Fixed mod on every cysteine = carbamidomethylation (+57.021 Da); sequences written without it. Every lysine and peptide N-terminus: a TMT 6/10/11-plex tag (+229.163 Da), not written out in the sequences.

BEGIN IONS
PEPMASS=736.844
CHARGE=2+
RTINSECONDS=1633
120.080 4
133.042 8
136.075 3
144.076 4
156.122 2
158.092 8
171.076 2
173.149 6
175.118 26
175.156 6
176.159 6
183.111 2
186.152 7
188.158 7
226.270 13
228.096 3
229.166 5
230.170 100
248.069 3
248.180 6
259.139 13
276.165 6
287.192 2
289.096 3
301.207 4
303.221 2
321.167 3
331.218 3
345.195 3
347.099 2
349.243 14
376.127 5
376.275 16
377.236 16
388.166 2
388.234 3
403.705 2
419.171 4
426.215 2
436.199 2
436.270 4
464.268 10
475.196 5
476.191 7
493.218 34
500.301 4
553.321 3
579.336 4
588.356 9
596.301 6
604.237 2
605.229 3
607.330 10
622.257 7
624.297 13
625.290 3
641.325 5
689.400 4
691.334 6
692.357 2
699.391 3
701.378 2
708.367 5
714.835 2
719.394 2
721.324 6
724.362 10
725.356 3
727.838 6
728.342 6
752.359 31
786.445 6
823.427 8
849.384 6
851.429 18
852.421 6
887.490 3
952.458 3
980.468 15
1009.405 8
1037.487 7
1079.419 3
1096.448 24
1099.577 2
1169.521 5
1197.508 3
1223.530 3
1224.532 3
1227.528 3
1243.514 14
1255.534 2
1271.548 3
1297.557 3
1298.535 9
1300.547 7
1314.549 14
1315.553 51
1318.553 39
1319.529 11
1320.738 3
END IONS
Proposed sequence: FSCQVEGCTR (0.99)
Molecular formula: C57[13C]4H98N17[15N]O20S2 | Share of listed intensity explained: 55% | Bond coverage: 9 of 9 | Protein: Zinc finger protein 292 (ZNF292, O60281) | Protein positions: 1098-1107 | Species: Homo sapiens | Measured neutral mass: 1471.673 Da
Fragment matches:
F immonium 120.080
C(cam) immonium 133.042
y1-NH3 158.092
y1 175.118
tag ion 230.170
y2-NH3 259.139
y2 276.165
internal EGC 347.099
a1 349.243
internal SCQ 376.127
b1 377.236
internal CQV 388.166
y3-NH3 419.171
y3 436.199
a2 436.270
b2 464.268
internal SCQV 475.196
y4-NH3 476.191
y4 493.218
a3 596.301
y5-NH3 605.229
y5 622.257
b3 624.297
y6 721.324
a4 724.362
p-H2O(2+) 727.838
p-H2O(2+)+i 728.342
b4 752.359
a5 823.427
y7 849.384
b5 851.429
b6 980.468
y8 1009.405
b7 1037.487
y9-NH3 1079.419
y9 1096.448
a8 1169.521
b8 1197.508

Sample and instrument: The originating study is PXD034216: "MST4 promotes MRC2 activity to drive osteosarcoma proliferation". The sample analysed here came from Homo sapiens. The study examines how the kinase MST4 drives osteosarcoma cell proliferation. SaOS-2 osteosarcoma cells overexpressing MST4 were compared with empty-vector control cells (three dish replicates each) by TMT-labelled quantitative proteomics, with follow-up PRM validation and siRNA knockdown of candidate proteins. Sample conditions: strain: SaOS-2; material: osteosarcoma cells; tmt mix: MST4 overexpression and empty vector control, three replicates each. Proteins were digested with trypsin. Recorded with HCD fragmentation (instrument: Orbitrap Fusion).